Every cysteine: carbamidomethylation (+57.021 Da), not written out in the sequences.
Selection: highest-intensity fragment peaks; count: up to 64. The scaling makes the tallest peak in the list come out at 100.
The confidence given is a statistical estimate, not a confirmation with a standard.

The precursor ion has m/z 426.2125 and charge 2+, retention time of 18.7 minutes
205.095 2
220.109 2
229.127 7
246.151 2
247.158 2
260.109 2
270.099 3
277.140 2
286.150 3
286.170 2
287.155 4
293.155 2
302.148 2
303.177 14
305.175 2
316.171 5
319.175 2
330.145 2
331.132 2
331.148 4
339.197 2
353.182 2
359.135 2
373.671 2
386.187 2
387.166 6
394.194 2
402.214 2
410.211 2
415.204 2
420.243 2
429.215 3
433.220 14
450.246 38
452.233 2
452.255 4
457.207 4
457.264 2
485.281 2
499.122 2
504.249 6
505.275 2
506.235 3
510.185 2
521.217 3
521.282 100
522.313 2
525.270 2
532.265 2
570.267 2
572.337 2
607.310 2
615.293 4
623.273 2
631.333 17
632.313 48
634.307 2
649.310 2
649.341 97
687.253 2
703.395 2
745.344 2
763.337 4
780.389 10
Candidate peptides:
* AMQAFGAR (near certain)
Mods: none | Theoretical neutral mass: 850.4120 Da | Precursor mass error: -1.8 ppm | Bond coverage: 5 of 7 | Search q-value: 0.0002 | Protein: 3-phosphoshikimate 1-carboxyvinyltransferase (aroA, B8H6A8) | Species: Caulobacter vibrioides | Neutral mass: 850.410 Da | Residues the ladder does not order: G6-R8
What each peak is:
303.177,y3 +GAR
450.246,y4 +F
521.282,y5 +A
649.341,y6 +Q
780.389,y7 +M
229.127,y2-NH3
286.150,y3-NH3
433.220,y4-NH3
632.313,y6-NH3
205.095,FG internal

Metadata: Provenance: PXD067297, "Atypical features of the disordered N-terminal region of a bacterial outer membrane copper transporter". organism=Caulobacter vibrioides NA1000. Conditions of this sample: strain: NA1000; medium: PYE. The peptides result from digestion with trypsin. MS used: timsTOF Pro.